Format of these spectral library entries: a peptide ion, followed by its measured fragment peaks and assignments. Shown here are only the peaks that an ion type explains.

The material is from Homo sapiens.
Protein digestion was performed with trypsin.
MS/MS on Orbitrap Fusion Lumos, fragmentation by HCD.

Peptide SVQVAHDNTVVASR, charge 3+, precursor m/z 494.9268
110.071 244 H immonium
112.087 118 R-NH3 immonium
159.113 999 a(2)
175.119 685 y(1)
183.112 115 int. TV-H2O
187.108 128 b(2)
201.124 93 int. TV
333.188 130 y(3)
432.257 396 y(4)
499.754 180 y(9)++
531.323 129 y(5)
639.830 122 y(12)-H2O++
640.328 152 y(12)-NH3++
746.414 127 y(7)
861.440 285 y(8)
1069.536 116 y(10)
Confidence: near certain, 99%

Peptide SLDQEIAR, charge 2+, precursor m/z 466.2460
173.129 999 a(2)
175.119 226 y(1)
183.113 972 b(2)-H2O
201.123 365 b(2)
246.156 91 y(2)
359.241 84 y(3)
488.282 112 y(4)
599.315 73 y(5)-NH3
616.341 177 y(5)
731.368 506 y(6)
Confidence: near certain, 99%

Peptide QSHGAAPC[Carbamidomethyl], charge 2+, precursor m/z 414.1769
110.072 385 H immonium
133.043 71 C(cam) immonium
179.049 595 y(1)
195.089 82 int. HG
266.124 127 int. HGA
276.101 999 y(2)
337.162 74 int. HGAA
347.137 63 y(3)
353.157 53 b(3)
393.151 149 b(4)-NH3
410.181 54 b(4)
463.207 132 b(5)-H2O
464.190 241 b(5)-NH3
481.217 154 b(5)
524.259 57 a(6)
534.242 184 b(6)-H2O
535.229 190 b(6)-NH3
552.255 312 b(6)
Confidence: near certain, 99%